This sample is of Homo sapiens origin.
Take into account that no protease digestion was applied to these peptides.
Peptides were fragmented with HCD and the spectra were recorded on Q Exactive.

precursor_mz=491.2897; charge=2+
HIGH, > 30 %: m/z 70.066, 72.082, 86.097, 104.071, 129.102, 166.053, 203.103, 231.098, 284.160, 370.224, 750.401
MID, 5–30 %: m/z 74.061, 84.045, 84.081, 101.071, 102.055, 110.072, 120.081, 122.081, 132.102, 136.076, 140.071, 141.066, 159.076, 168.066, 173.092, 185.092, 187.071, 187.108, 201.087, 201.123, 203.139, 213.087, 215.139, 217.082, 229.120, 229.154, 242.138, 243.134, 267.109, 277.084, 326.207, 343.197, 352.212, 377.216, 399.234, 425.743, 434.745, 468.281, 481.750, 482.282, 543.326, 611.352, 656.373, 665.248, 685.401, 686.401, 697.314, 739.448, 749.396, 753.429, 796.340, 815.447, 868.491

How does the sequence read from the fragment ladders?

Since the precursor at m/z 491.2897 has charge 2+, its neutral mass is 980.565 Da.

y ladder (C-terminus first), start = water + proton (19.018):
y1 132.102: +113.084 = L/I
y2 229.154: +97.052 = P
y3 326.207: +97.053 = P
y5 611.352: +285.145 = a gap that may be E + R, or V + W (this step gives no order)
y6 739.448: +128.096 = K
y7 868.491: +129.043 = E
Taking the last y ion from MH+ leaves 113.08 = L/I

Here is the b series, read from the N-terminus and starting from a proton (1.007):
b2 243.134: +242.127 = a gap that may be E + L/I, or K + N (this step gives no order)
b? 656.373: +413.239 = a gap, left open
b? 753.429: +97.056 = P
Mass difference, last b ion to MH+ minus H2O: 210.13 = a gap that may be L/I + P (this step gives no order)

That gives LEK[gap 285.145]PPL; these steps do not settle the rest. Leu and Ile weigh the same, so both are written L.

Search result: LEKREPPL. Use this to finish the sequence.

RE weighs 285.144, for the gap of 285.145.
The peptide's calculated mass is 980.565 Da.

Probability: 0.99
What each peak is: [(86.097, "imm L/I"), (370.224, "y6(2+)"), (70.066, "imm P"), (215.139, "a2"), (84.081, "imm K-NH3"), (102.055, "imm E"), (434.745, "y7(2+)"), (132.102, "y1"), (326.207, "y3"), (739.448, "y6"), (229.154, "y2"), (84.045, "imm E-H2O"), (656.373, "b5"), (425.743, "b7(2+)"), (243.134, "b2"), (753.429, "b6"), (868.491, "y7"), (377.216, "b6(2+)"), (611.352, "y5"), (482.282, "parent-H2O(2+)")]